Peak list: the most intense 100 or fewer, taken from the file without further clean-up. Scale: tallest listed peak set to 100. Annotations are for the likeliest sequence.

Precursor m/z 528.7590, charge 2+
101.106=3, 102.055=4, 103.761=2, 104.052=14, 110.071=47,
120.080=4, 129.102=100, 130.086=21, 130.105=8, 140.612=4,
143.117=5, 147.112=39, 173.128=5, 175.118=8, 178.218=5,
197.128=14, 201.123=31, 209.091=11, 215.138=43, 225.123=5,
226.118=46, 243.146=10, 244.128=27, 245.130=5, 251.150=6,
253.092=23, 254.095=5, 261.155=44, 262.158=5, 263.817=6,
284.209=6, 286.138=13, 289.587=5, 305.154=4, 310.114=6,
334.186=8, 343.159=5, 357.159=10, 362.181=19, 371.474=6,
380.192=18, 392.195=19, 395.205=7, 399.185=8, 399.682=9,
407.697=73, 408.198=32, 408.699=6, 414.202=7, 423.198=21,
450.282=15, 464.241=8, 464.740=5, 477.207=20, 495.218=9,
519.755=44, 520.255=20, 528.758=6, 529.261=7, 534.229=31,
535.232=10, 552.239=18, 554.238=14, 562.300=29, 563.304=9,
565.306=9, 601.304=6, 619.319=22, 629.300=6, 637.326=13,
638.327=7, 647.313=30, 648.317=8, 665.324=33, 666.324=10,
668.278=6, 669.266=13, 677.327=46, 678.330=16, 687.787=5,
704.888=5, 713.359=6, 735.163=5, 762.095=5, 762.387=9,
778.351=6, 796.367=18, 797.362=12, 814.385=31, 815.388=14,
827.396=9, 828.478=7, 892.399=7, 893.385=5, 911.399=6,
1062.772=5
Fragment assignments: 147.11 y1 +K | 261.16 y2 +N | 392.20 y3 +M | 562.30 y5 +GI | 677.33 y6 +D | 814.39 y7 +H | 407.70 y7++ | 464.24 y8++ +L | 380.19 b3 +ELH | 495.22 b4 +D | 552.24 b5 +G | 665.32 b6 +I | 796.37 b7 +M | 129.10 y1-H2O | 130.09 y1-NH3 | 243.15 y2-H2O | 244.13 y2-NH3 | 399.19 y7-NH3++ | 225.12 b2-H2O | 362.18 b3-H2O | 477.21 b4-H2O | 534.23 b5-H2O | 647.31 b6-H2O | 778.35 b7-H2O | 892.40 b8-H2O | 893.39 b8-NH3 | 102.06 a1 | 215.14 a2 | 637.33 a6 | 519.76 p-H2O++ | 528.76 p++ | 245.13 int IM | 251.15 int LH | 253.09 int HD | 286.14 int DGI | 310.11 int HDG | 423.20 int LHDG | 101.11 imm(K) | 104.05 imm(M) | 110.07 imm(H) | 130.11 y1-H2O iso1 | 254.10 int HD iso1 | 262.16 y2 iso1 | 408.20 y7++ iso1 | 408.70 y7++ iso2 | 464.74 y8++ iso1 | 520.26 p-H2O++ iso1 | 529.26 p++ iso1 | 535.23 b5-H2O iso1 | 563.30 y5 iso1 | 638.33 a6 iso1 | 648.32 b6-H2O iso1 | 666.32 b6 iso1 | 678.33 y6 iso1 | 815.39 y7 iso1
Peptide call: ELHDGIMNK (99%)
PTMs: none
Monoisotopic mass: 1055.5070 Da
Precursor error: -3.3 ppm
Share of listed intensity explained: 75%
Bonds covered: 8 of 8
Protein: histidine kinase (Fjoh_2085, A5FI60)
Protein positions: 482-490
Organism: Flavobacterium johnsoniae
Precursor neutral mass: 1055.503 Da

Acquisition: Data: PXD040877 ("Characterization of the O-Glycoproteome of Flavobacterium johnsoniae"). Taxon: Flavobacterium johnsoniae UW101. Recorded for this sample: strain: UW101; extract: SDS-PAGE gel bands, trypsin digest. Proteins were subjected to digestion with trypsin. Instrument = Orbitrap Fusion Lumos.